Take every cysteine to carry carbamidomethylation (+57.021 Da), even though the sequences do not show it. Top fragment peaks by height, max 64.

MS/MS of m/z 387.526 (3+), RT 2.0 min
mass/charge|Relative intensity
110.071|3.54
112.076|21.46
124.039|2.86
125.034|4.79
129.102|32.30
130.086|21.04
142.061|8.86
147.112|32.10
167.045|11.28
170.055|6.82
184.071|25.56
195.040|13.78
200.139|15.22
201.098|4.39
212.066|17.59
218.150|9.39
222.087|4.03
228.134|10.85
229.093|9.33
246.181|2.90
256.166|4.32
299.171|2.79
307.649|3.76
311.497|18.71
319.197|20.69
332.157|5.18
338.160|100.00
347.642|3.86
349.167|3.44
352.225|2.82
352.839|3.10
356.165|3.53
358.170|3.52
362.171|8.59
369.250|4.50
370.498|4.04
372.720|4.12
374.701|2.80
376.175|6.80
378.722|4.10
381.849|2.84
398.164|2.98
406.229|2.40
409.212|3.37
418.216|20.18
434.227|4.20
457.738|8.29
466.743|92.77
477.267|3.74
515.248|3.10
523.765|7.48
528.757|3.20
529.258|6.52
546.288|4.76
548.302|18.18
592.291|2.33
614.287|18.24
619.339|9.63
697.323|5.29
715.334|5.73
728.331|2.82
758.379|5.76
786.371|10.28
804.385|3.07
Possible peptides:
  NNPSRGTDTAK, probability 99%
PTMs: none
Monoisotopic mass: 1159.5582 Da
Explained intensity: 48%
Bonds covered: 9 of 10
From protein: Pleckstrin homology domain-containing family A member 6 (PLEKHA6, Q9Y2H5)
Organism: Homo sapiens
Residues the ladder does not order: G6-T7
Fragment annotation:
y1-H2O 129.102
y1-NH3 130.086
y1 147.112
y2-H2O 200.139
a2 201.098
b2-NH3 212.066
y2 218.150
b2 229.093
y9³⁺ 311.497
y3 319.197
y7²⁺ 374.701
prec-NH3³⁺ 381.849
y8-H2O²⁺ 409.212
y8²⁺ 418.216
y4 434.227
y9-H2O²⁺ 457.738
y9²⁺ 466.743
y10-NH3²⁺ 515.248
y10²⁺ 523.765
y6 592.291
internal PSRGTD 614.287

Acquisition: In terms of species, the sample is from Homo sapiens. Sample details: material: colorectal tissue, microdissected cells (FFPE); clinical group: adenoma. The digesting enzyme was trypsin. Peptide fragmentation: HCD.